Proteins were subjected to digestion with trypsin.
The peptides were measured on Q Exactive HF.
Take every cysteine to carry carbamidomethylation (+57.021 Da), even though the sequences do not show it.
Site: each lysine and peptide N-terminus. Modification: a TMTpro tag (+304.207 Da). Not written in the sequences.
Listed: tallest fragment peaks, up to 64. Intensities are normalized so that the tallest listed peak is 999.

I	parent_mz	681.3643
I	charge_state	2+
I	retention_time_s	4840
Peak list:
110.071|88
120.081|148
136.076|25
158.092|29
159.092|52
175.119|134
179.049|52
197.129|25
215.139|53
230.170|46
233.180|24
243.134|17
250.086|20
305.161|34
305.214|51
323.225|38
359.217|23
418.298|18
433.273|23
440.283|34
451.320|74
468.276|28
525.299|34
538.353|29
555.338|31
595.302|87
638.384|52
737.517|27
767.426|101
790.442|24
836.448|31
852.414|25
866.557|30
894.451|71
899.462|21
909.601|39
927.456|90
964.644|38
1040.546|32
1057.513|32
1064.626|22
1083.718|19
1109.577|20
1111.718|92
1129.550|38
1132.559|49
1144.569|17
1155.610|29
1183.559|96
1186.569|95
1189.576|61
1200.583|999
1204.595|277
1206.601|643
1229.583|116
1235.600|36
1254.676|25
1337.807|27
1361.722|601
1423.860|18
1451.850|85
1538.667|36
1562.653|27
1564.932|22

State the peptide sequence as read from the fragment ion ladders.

Precursor m/z = 681.3643, charge = 2+, neutral mass = 1360.714 Da.

From a start of water plus a proton (19.018), the y ions read from the C-terminal end:
y1 175.119: +156.101 = R
y? 595.302: +420.183 = a stretch of undetermined residues
y? 894.451: +299.149 = a gap consistent with L/I + W
Last y ion to MH+: 467.27 = Y with the terminal +304.21

b-ion series, N-terminus onward, starting at 1.007 (a proton):
b1 468.276: +467.269 = Y with the terminal +304.21
b2 525.299: +57.023 = G
b3 638.384: +113.085 = L/I
b4 767.426: +129.042 = E
b5 927.456: +160.030 = C(+57.02)
b6 1040.546: +113.090 = L/I
MH+ - H2O - last b ion: 303.16 = a gap consistent with F + R

From b 1040.546, y 175.119 and the neutral mass: 147.06 = F

Sequence matched: YGLECLFR (theoretical mass 1360.713 Da). The ladders do not distinguish L from I.

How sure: 0.99
Assigned peaks:
175.119  y1 +R
595.302  y4 +CLF
894.451  y7 +GLE
468.276  b1 +Y
525.299  b2 +G
638.384  b3 +L
767.426  b4 +E
927.456  b5 +C
1040.546  b6 +L
158.092  y1-NH3
305.161  y2-NH3
440.283  a1
899.462  a5
1361.722  p
120.081  Imm-F
136.076  Imm-Y
305.214  tag ion